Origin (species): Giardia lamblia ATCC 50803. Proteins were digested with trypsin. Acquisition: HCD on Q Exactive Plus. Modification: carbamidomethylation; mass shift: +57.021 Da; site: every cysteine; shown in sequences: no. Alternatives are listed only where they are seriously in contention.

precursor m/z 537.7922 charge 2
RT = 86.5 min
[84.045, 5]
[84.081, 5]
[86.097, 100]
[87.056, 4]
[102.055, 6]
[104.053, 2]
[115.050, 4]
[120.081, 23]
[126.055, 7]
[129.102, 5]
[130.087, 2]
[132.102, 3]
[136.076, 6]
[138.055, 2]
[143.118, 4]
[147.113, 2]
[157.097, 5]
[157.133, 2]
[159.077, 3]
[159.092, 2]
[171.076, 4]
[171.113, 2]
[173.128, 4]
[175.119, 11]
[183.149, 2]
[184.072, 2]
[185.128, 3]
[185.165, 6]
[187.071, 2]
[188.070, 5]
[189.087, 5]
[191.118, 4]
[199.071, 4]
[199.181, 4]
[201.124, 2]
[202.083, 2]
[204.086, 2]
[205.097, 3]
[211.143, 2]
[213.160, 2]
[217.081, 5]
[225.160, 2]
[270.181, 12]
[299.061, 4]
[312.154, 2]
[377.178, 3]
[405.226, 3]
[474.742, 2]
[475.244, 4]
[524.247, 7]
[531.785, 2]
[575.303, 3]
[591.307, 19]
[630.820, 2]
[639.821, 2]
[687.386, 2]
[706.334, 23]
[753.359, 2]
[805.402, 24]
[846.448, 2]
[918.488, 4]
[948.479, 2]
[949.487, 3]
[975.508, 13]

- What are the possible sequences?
  VGIVDWMVR 99%

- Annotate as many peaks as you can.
  175.119  y1
405.226  y3
591.307  y4
706.334  y5
805.402  y6
918.488  y7
975.508  y8
157.097  b2
270.181  b3
129.102  a2
143.118  internal GI-CO
171.113  internal GI
185.165  internal IV-CO
213.160  internal IV
86.097  immonium L/I
104.053  immonium M
159.092  immonium W